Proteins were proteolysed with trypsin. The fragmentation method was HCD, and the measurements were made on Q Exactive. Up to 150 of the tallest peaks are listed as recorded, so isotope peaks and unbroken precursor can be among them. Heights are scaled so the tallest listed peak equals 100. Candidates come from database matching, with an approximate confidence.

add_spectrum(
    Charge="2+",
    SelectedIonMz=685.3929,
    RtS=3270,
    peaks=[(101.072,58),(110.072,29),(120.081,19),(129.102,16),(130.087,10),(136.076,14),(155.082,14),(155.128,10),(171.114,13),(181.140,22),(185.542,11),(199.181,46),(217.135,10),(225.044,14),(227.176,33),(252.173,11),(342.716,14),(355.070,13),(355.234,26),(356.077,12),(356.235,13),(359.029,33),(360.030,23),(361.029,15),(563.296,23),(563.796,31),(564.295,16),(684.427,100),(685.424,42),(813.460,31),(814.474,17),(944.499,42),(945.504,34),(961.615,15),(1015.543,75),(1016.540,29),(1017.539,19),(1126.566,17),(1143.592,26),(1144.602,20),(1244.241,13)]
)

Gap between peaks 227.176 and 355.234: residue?
Observed 128.058, residue mass 128.059, matched to glutamine (Q).

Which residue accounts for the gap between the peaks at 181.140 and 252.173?
A residue mass of 71.037, that of alanine (A), matches the observed gap of 71.033.

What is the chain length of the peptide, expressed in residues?
Residues: 12.

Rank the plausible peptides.
LLQAMEPVHVAR(+6)
Estimated probability: 99%

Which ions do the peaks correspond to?
ion	m/z
y9	1015.54
immonium Q	101.07
a2	199.18
y8	944.50
y8 isotope	945.50
b2	227.18
y7	813.46
y10-NH3++	563.80
immonium H	110.07
y9 isotope	1016.54
y10	1143.59
b3	355.23
y10-H2O++	563.30
y1	181.14
y10 isotope	1144.60
y9 2nd isotope	1017.54
y10-NH3	1126.57
y10-NH3++ isotope	564.30
y6++	342.72
internal VA	171.11
b3 isotope	356.24
y2	252.17